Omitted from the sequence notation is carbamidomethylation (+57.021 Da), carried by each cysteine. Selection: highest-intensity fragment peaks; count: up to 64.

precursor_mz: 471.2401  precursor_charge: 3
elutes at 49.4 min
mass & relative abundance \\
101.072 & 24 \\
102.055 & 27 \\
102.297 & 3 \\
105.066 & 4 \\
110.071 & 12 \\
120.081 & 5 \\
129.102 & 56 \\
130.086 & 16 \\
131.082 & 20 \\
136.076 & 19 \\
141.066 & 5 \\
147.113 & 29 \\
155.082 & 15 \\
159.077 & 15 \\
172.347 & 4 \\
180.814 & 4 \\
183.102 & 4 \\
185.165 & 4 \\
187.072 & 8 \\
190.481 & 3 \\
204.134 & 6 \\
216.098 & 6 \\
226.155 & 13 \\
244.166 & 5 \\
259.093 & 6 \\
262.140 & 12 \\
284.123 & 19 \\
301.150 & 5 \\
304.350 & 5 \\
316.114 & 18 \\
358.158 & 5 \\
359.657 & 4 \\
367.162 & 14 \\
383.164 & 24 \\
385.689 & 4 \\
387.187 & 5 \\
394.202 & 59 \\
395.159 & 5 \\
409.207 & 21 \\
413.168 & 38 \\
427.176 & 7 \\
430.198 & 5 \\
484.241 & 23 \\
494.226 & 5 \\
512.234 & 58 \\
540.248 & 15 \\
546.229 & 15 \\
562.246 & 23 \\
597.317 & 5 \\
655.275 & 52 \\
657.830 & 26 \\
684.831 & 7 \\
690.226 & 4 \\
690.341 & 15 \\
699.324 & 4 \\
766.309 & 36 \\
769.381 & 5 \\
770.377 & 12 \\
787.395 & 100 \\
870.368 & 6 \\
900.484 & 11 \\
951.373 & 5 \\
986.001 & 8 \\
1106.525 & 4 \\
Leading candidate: PGEEVIPKDENGK (very high)
Chemical formula: C60H98N16O23; Intensity explained: 62%; Backbone bonds with an ion: 10 of 12; Precursor neutral mass: 1410.698 Da; Residues the ladder does not order: D9-N11
Matched peaks:
- 102.055: E immonium
- 129.102: y1-H2O
- 130.086: y1-NH3
- 147.113: y1
- 155.082: b2
- 159.077: int GE-CO
- 187.072: int GE
- 204.134: y2
- 226.155: int PK
- 259.093: int EE
- 284.123: b3
- 301.150: y3-NH3
- 316.114: int GEE
- 358.158: int EEV
- 385.689: y7-NH3²⁺
- 394.202: y7²⁺
- 395.159: b4-H2O
- 413.168: b4
- 430.198: y4-NH3
- 484.241: a5
- 494.226: b5-H2O
- 512.234: b5
- 562.246: y5
- 657.830: y12²⁺
- 690.341: y6
- 769.381: y7-H2O
- 770.377: y7-NH3
- 787.395: y7
- 900.484: y8

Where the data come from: The sample under study is from Homo sapiens. Peptides were produced with trypsin as the protease. Ions fragmented via HCD.